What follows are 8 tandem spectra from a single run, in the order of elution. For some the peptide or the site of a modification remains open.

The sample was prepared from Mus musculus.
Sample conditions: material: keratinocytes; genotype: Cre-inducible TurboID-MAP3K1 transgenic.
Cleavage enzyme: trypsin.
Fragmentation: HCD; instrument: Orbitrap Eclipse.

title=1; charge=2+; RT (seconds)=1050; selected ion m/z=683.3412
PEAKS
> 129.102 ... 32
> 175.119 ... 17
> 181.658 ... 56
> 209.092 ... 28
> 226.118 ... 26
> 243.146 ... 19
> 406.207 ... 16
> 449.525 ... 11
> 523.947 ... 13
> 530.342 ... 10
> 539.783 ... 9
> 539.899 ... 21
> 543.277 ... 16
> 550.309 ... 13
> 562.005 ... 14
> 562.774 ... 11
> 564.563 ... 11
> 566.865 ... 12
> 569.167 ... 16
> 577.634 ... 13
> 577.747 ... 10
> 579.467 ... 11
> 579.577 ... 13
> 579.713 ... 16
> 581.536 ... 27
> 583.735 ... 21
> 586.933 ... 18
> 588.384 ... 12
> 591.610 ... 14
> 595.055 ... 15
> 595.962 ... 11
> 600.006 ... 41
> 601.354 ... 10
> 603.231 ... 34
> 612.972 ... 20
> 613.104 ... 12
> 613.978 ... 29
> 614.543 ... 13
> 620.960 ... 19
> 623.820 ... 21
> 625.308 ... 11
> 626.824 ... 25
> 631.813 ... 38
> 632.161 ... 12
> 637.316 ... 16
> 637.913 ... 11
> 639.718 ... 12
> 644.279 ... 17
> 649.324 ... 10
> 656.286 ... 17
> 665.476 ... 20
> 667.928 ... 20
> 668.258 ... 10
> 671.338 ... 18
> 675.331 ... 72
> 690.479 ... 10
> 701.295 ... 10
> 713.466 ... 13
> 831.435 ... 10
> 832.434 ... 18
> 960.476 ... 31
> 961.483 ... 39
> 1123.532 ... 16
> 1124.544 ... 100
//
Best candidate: NKYED(+57.02)EINKR - very low; NKYEDE(+57.02)INKR - very low
Too few site-determining ions to place the modification firmly.
Observed mass: 1364.668 Da
Interpreted peaks (best match): 175.119 y1 | 226.118 b2-NH3 | 243.146 b2 | 406.207 b3 | 530.342 y4 | 831.435 y6 | 960.476 y7 | 1123.532 y8

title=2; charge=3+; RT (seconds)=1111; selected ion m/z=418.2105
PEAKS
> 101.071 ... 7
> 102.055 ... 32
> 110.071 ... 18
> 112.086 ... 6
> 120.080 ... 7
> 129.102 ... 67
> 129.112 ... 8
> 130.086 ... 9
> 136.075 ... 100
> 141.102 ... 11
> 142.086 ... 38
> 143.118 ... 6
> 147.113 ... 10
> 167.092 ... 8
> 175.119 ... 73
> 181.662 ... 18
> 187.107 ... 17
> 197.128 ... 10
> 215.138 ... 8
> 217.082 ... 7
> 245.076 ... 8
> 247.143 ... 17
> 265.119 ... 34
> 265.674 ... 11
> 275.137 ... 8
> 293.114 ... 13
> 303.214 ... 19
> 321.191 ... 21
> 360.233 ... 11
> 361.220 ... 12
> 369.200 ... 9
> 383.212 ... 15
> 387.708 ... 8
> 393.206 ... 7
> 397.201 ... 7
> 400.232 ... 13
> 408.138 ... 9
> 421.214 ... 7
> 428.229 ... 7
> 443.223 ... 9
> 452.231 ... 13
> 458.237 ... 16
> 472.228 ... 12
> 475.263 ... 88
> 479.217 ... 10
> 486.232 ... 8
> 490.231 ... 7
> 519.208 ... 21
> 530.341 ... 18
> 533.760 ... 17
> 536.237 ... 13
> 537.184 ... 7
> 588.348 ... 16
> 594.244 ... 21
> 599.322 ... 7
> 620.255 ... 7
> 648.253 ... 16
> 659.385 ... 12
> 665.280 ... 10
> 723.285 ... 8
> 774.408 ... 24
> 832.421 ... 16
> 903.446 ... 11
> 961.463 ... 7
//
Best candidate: unassigned
Observed mass: 1251.610 Da

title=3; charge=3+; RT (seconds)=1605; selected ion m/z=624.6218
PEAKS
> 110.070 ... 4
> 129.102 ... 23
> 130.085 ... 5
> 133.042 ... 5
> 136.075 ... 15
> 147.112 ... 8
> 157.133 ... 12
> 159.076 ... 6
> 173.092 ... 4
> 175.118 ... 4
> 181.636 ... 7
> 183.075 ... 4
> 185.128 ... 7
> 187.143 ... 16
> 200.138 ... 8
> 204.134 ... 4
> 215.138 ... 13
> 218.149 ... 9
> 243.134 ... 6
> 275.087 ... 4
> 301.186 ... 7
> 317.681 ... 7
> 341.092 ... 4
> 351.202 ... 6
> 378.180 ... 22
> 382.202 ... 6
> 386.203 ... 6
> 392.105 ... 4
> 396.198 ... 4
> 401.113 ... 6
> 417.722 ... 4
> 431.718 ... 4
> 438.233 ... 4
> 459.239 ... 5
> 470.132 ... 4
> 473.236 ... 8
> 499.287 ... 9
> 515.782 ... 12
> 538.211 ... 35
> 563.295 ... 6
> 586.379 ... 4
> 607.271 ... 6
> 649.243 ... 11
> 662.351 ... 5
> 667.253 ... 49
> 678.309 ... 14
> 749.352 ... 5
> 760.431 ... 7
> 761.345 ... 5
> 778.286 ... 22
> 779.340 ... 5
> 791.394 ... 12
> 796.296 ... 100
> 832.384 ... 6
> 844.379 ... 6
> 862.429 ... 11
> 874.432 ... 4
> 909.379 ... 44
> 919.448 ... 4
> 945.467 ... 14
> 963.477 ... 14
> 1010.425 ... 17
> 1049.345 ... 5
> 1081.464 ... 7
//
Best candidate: LAKE(+57.02)YEATLEEC(+57.02)C(+57.02)AK - low; LAK(+57.02)EYEATLEEC(+57.02)C(+57.02)AK - very low
Too few site-determining ions to place the modification firmly.
Observed mass: 1870.844 Da
Interpreted peaks (best match): 129.102 y1-H2O | 130.085 y1-NH3 | 133.042 immonium C(cam) | 136.075 immonium Y | 147.112 y1 | 157.133 a2 | 173.092 internal-AT | 185.128 b2 | 187.143 internal-TL-CO | 200.138 y2-H2O | 215.138 internal-TL | 218.149 y2 | 243.134 internal-LE | 378.180 y3 | 386.203 internal-AKE(+57.02) | 392.105 internal-C(+57.02)C(+57.02)A | 396.198 b6^2 | 431.718 b7^2 | 473.236 b8-H2O^2 | 499.287 b4 | 538.211 y4 | 607.271 internal-KE(+57.02)YE | 649.243 y5-H2O | 662.351 b5 | 667.253 y5 | 778.286 y6-H2O | 791.394 b6 | 796.296 y6 | 862.429 b7 | 909.379 y7 | 945.467 b8-H2O | 963.477 b8 | 1010.425 y8 | 1081.464 y9

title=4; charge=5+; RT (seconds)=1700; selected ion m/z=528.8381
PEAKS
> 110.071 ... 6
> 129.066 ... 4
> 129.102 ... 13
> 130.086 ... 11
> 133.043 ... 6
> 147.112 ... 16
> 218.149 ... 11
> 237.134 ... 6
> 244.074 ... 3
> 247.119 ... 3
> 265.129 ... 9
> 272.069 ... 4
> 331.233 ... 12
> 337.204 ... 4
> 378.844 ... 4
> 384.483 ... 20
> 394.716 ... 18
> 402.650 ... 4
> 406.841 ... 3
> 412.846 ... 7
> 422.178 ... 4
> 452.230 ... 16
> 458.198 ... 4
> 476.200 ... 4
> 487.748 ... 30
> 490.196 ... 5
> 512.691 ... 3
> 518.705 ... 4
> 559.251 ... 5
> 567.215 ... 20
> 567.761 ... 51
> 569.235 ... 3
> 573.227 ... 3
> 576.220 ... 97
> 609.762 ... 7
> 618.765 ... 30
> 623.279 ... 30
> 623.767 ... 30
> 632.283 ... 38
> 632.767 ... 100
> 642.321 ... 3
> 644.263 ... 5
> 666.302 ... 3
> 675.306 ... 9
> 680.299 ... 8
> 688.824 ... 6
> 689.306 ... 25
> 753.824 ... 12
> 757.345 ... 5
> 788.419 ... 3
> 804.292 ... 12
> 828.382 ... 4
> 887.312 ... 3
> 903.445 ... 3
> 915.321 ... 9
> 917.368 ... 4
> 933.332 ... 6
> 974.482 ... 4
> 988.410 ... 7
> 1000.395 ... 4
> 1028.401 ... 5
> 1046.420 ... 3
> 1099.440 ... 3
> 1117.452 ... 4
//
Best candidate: (+27.99)-VHKEC(+57.02)C(+57.02)HGDLLEC(+57.02)ADDRADLAK - fairly high
PTMs: formylation on the N-terminus, carbamidomethylation on C5, carbamidomethylation on C6 and carbamidomethylation on C13; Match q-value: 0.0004; Protein: Albumin (ALB, P02769); Observed mass: 2639.154 Da; Residues the ladder does not order: V1-H2, K3-H7, R17-D19
Interpreted peaks: 110.071 immonium H | 129.102 y1-H2O | 130.086 y1-NH3 | 133.043 immonium C(cam) | 147.112 y1 | 218.149 y2 | 237.134 a2 | 247.119 b2-H2O | 265.129 b2 | 331.233 y3 | 337.204 y6^2 | 378.844 y10^3 | 384.483 b9^3 | 394.716 y7^2 | 422.178 b10^3 | 452.230 y8^2 | 458.198 internal-ADDR | 487.748 y9^2 | 490.196 b7^2 | 518.705 b8^2 | 559.251 y10-NH3^2 | 567.215 b9-H2O^2 | 567.761 y10^2 | 576.220 b9^2 | 623.279 y11-H2O^2 | 632.283 y11^2 | 632.767 b10^2 | 680.299 b11-H2O^2 | 688.824 y12^2 | 689.306 b11^2 | 753.824 b12^2 | 788.419 y7 | 903.445 y8 | 974.482 y9

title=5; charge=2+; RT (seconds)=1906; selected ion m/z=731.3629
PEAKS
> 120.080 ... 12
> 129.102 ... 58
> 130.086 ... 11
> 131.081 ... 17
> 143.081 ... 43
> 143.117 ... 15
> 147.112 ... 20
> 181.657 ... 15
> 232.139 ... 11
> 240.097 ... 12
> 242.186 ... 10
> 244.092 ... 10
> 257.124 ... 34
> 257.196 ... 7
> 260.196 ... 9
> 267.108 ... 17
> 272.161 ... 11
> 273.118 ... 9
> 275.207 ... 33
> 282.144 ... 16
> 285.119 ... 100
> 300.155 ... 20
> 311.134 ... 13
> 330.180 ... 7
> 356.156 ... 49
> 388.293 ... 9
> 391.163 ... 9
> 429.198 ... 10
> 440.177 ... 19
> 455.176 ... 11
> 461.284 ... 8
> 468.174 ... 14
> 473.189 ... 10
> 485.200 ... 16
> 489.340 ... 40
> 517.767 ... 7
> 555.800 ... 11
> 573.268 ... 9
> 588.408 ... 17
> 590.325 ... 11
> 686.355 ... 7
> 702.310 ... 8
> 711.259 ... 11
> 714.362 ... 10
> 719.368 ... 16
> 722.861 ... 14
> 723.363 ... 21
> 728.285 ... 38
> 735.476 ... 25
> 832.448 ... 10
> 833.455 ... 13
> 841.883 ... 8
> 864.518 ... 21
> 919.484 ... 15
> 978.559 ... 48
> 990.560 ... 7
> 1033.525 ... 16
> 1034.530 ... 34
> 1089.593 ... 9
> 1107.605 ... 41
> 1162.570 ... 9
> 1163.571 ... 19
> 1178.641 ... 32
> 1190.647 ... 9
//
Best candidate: AS(+27.99)LENSLEETKGR - very low; (+27.99)-ASLENSLEETKGR - very low
Too few site-determining ions to place the modification firmly.
Observed mass: 1460.711 Da
Interpreted peaks (best match): 232.139 y2 | 272.161 a3 | 282.144 b3-H2O | 300.155 b3 | 429.198 b4 | 461.284 y4 | 590.325 y5 | 719.368 y6 | 832.448 y7 | 919.484 y8 | 1033.525 y9 | 1162.570 y10

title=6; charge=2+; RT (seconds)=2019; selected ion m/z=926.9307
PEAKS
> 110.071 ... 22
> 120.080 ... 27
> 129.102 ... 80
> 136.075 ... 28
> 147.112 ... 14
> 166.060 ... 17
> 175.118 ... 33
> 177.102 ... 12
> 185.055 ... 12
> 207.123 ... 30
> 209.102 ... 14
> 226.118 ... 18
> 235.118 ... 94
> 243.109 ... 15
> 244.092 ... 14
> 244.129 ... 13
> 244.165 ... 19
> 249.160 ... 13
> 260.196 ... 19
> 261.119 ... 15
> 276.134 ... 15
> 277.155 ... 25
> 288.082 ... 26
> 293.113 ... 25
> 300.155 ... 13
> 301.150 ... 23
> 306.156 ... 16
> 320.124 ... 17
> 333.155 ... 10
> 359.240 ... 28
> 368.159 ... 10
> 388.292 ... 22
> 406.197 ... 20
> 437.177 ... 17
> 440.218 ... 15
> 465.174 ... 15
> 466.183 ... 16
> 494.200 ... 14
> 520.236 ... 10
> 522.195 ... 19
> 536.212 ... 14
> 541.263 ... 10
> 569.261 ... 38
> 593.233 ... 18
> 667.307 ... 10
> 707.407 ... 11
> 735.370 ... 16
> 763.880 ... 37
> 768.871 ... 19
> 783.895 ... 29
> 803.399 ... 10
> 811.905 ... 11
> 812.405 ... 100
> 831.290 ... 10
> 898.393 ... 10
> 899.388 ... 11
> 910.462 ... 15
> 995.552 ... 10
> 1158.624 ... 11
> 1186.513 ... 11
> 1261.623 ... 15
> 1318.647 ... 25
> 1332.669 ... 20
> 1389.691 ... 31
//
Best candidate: DDPHAC(+57.02)YSTVFD(+57.02)KLK - very low
Observed mass: 1851.847 Da
Interpreted peaks: 110.071 immonium H | 120.080 immonium F | 129.102 y1-H2O | 136.075 immonium Y | 147.112 y1 | 260.196 y2 | 388.292 y3 | 437.177 a4 | 465.174 b4 | 536.212 b5 | 707.407 y5 | 803.399 y13-NH3^2 | 811.905 y13^2

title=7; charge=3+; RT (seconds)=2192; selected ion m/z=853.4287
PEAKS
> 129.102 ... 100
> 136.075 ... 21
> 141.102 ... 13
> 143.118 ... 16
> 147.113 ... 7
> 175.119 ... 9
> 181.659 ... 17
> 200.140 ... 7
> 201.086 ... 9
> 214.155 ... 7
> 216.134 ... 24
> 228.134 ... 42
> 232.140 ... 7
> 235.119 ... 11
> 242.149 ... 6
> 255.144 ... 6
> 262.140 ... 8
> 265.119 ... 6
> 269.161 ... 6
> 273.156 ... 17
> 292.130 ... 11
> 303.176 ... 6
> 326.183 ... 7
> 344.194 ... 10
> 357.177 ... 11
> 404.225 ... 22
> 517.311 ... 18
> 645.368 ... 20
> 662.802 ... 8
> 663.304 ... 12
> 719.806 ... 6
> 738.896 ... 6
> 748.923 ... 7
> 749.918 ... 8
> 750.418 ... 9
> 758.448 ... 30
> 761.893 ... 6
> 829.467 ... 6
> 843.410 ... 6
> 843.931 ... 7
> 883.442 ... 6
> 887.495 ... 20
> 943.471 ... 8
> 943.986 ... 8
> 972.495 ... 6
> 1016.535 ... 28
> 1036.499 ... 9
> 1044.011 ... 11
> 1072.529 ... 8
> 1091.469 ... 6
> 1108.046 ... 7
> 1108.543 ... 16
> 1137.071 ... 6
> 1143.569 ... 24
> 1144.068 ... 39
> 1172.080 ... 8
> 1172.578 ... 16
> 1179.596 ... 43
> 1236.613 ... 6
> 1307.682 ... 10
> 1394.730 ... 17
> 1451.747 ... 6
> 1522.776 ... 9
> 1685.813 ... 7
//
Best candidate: no confident match
Observed mass: 2557.264 Da

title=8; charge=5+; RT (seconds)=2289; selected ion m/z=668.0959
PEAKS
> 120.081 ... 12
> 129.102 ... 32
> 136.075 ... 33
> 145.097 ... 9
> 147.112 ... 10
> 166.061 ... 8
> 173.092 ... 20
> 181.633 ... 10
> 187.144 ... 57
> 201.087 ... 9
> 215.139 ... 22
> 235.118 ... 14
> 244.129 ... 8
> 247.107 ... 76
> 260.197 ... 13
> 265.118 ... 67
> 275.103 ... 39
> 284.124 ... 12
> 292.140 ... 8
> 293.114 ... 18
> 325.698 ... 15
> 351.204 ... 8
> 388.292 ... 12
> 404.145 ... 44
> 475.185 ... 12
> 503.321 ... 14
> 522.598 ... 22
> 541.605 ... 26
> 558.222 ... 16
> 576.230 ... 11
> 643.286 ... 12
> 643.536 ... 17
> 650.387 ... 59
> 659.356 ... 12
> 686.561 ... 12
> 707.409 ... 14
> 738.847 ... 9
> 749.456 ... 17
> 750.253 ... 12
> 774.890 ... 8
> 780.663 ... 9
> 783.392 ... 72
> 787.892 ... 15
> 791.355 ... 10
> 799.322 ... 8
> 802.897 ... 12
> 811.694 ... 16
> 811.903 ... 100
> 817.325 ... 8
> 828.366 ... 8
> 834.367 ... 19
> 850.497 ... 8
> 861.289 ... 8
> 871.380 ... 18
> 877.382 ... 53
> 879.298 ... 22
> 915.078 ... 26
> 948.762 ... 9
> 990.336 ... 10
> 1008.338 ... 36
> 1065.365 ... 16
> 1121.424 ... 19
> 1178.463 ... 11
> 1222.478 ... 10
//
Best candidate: EYEATLEEC(+57.02)C(+57.02)AKDDPH(+57.02)AC(+57.02)YSTVFDKLK - very low; EYEATLEEC(+57.02)C(+57.02)AKD(+57.02)DPHAC(+57.02)YSTVFDKLK - very low; EYEATLEEC(+57.02)C(+57.02)AKDD(+57.02)PHAC(+57.02)YSTVFDKLK - very low; EYEATLE(+57.02)EC(+57.02)C(+57.02)AKDDPHAC(+57.02)YSTVFDKLK - very low
Too few site-determining ions to place the modification firmly.
Observed mass: 3335.443 Da
Interpreted peaks (best match): 120.081 immonium F | 129.102 y1-H2O | 136.075 immonium Y | 145.097 internal-AT-CO | 147.112 y1 | 173.092 internal-AT | 187.144 internal-TL-CO | 201.087 internal-EA | 215.139 internal-TL | 244.129 internal-KD | 260.197 y2 | 265.118 a2 | 275.103 b2-H2O | 292.140 internal-PH(+57.02) | 293.114 b2 | 325.698 y5^2 | 388.292 y3 | 404.145 b3-H2O | 475.185 b4-H2O | 503.321 y4 | 541.605 y13^3 | 576.230 b5-H2O | 650.387 y5 | 749.456 y6 | 791.355 y19^3 | 802.897 y13-H2O^2 | 811.903 y13^2 | 834.367 y20^3 | 850.497 y7 | 877.382 y21^3 | 915.078 y22^3 | 948.762 y23^3